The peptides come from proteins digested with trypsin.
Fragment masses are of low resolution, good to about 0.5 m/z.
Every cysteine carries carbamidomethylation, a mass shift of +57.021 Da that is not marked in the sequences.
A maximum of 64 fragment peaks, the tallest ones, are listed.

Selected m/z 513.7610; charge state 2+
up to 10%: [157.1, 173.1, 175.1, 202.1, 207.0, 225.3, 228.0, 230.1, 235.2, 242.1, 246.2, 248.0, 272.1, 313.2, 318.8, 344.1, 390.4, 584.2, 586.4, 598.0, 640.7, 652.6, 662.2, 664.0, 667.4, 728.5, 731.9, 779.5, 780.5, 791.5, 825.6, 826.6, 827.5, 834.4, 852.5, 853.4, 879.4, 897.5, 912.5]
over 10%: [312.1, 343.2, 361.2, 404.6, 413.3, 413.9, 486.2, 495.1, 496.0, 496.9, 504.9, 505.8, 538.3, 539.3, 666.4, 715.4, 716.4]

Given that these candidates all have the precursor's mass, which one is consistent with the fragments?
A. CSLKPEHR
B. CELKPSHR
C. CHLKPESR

Option: A; peptide: CSLKPEHR. A count of matched b and y ions gives 11 for A, 6 for B and 4 for C.

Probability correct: 0.99
Interpreted peaks: 157.1 y1-H2O, 175.1 y1, 230.1 b2-H2O, 248.0 b2, 312.1 y2, 343.2 b3-H2O, 361.2 b3, 390.4 y6(2+), 504.9 precursor-H2O(2+), 538.3 y4, 539.3 y4 13C, 586.4 b5, 666.4 y5, 667.4 y5 13C, 715.4 b6, 716.4 b6 13C, 779.5 y6, 834.4 b7-H2O, 852.5 b7, 853.4 b7 13C